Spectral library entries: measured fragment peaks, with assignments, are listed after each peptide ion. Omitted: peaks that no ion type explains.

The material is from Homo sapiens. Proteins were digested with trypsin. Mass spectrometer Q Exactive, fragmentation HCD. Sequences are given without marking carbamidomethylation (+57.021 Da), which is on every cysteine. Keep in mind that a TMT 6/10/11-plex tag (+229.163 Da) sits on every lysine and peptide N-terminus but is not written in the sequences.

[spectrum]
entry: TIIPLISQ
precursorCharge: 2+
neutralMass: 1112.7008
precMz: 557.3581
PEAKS
147.077  358 <y1>
183.150  102 <internal-IP-CO>
201.124  38 <internal-IS>
211.144  119 <internal-IP>
216.098  56 <y2-H2O>
217.082  282 <y2-NH3>
230.170  160 <intact tag>
234.109  529 <y2>
303.224  65 <a1>
324.229  33 <internal-IIP>
329.183  14 <y3-H2O>
331.218  484 <b1>
416.307  180 <a2>
426.292  89 <b2-H2O>
444.303  1000 <b2>
529.392  229 <a3>
539.377  19 <b3-H2O>
636.433  12 <b4-H2O>
654.440  177 <b4>
739.529  216 <a5>
767.524  566 <b5>
852.614  32 <a6>
880.608  42 <b6>
Certainty: 0.99

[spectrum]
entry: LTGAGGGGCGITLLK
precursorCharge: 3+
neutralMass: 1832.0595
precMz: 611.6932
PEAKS
133.043  67 <Imm-C(cam)>
187.144  127 <internal-IT-CO>
215.139  85 <internal-IT>
230.170  647 <intact tag>
254.150  125 <internal-GIT-H2O>
272.161  48 <internal-GIT>
315.260  77 <a1>
343.254  190 <b1>
376.276  1000 <y1>
444.301  46 <b2>
489.360  770 <y2>
501.323  100 <b3>
565.340  44 <y9-H2O^2+>
572.361  178 <b4>
602.445  221 <y3>
629.383  131 <b5>
686.404  185 <b6>
703.492  428 <y4>
743.425  162 <b7>
800.447  193 <b8>
932.482  82 <a9>
960.477  167 <b9>
1017.497  326 <b10>
1213.622  53 <b12-H2O>
Certainty: 0.99

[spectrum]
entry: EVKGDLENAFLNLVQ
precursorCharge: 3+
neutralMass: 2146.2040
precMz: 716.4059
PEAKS
120.081  203 <Imm-F>
147.076  257 <y1>
228.134  76 <y2-H2O>
229.118  14 <y2-NH3>
230.170  71 <intact tag>
233.165  38 <internal-FL-CO>
246.144  76 <y2>
261.159  24 <internal-FL>
341.218  15 <y3-H2O>
359.212  31 <b1>
375.202  29 <internal-FLN>
408.271  41 <b3^2+>
494.297  395 <b5^2+>
550.838  124 <b6^2+>
615.360  289 <b7^2+>
663.374  27 <b8-H2O^2+>
663.869  33 <b8-NH3^2+>
672.381  699 <b8^2+>
698.893  50 <b9-H2O^2+>
707.899  1000 <b9^2+>
772.925  46 <b10-NH3^2+>
781.433  581 <b10^2+>
837.975  147 <b11^2+>
886.485  38 <b12-NH3^2+>
894.997  226 <b12^2+>
987.587  30 <b5>
1229.715  14 <b7>
1414.791  31 <b9>
Certainty: 0.99

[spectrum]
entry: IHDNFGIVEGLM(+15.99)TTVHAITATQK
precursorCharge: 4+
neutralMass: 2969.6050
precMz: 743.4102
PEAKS
120.081  386 <Imm-F>
201.124  80 <internal-TV>
209.104  62 <internal-HA>
229.118  62 <internal-VE>
230.170  681 <intact tag>
240.660  93 <b2^2+>
253.093  99 <internal-HD>
286.139  66 <internal-VEG>
298.173  90 <b3^2+>
343.254  102 <b1>
355.195  347 <b4^2+>
376.276  893 <y1>
428.729  177 <b5^2+>
448.727  156 <b6-NH3^2+>
457.240  1000 <b6^2+>
480.313  59 <b2>
504.335  149 <y2>
513.782  121 <b7^2+>
595.341  175 <b3>
605.382  250 <y3>
676.419  160 <y4>
709.383  124 <b4>
777.466  284 <y5>
890.551  174 <y6>
913.475  240 <b6>
961.587  161 <y7>
1026.562  138 <b7>
1098.645  100 <y8>
Certainty: 0.99

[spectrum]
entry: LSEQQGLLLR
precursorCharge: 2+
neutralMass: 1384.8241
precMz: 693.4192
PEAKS
158.092  99 <y1-NH3>
175.119  407 <y1>
230.170  1000 <intact tag>
271.176  83 <y2-NH3>
288.202  82 <y2>
315.259  198 <a1>
343.254  250 <b1>
430.285  123 <b2>
531.334  27 <a3>
559.329  131 <b3>
571.392  28 <y5>
684.419  28 <p-H2O^2+>
687.388  83 <b4>
815.447  76 <b5>
827.506  112 <y7>
872.466  272 <b6>
956.553  54 <y8>
957.552  89 <a7>
985.548  191 <b7>
1043.585  226 <y9>
1098.634  117 <b8>
Certainty: 0.99